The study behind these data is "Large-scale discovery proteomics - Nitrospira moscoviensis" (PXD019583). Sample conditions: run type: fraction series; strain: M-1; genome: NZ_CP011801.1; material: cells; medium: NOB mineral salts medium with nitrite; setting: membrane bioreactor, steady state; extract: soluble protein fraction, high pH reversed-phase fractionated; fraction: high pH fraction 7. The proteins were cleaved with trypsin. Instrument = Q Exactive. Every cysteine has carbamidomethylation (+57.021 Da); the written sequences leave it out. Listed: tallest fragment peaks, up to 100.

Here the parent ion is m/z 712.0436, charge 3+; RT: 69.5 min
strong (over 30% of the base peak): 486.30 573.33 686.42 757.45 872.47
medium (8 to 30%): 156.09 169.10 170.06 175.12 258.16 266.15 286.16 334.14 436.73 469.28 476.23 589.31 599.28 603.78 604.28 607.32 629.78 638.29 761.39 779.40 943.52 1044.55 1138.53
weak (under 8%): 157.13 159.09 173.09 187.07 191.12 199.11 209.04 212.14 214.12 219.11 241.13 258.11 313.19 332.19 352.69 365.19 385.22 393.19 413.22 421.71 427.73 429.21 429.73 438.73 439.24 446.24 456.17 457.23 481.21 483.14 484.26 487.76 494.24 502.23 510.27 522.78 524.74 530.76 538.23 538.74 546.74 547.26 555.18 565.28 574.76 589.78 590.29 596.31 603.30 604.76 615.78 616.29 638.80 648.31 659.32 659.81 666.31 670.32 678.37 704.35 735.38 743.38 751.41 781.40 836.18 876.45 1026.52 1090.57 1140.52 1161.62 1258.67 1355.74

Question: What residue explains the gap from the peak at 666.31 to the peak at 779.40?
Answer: Measured gap 113.09 versus residue mass 113.08: a match to leucine or isoleucine (L/I).

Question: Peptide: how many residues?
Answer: Its length is 21 residues.

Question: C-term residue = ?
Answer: Arginine (R)

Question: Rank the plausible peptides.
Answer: ATPTGHTLPPAFADAISPTLR (confidence 99%)

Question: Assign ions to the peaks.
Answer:
169.10  internal PA
173.09  b2+
175.12  y1+
187.07  internal AD
191.12  internal AF-CO
199.11  internal TP
219.11  internal AF
258.11  internal ADA
266.15  internal PPA
334.14  internal FAD
393.19  internal PTGH
429.73  b9-H2O++
438.73  b9++
469.28  y4-NH3+
484.26  internal PPAFA
486.30  y4+
494.24  internal PTGHT
502.23  internal PAFAD
522.78  b11++
547.26  b6-H2O+
573.33  y5+
596.31  b12++
599.28  internal PPAFAD
607.32  internal PTGHTL
648.31  b7-H2O+
666.31  b7+
678.37  y13++
686.42  y6+
751.41  a8+
757.45  y7+
761.39  b8-H2O+
779.40  b8+
781.40  b16++
872.47  y8+
876.45  b9+
943.52  y9+
1044.55  b11+
1090.57  y10+
1161.62  y11+
1258.67  y12+
1355.74  y13+

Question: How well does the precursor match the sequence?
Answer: Referenced to the computed m/z of 712.0479, the error is -6.0 ppm.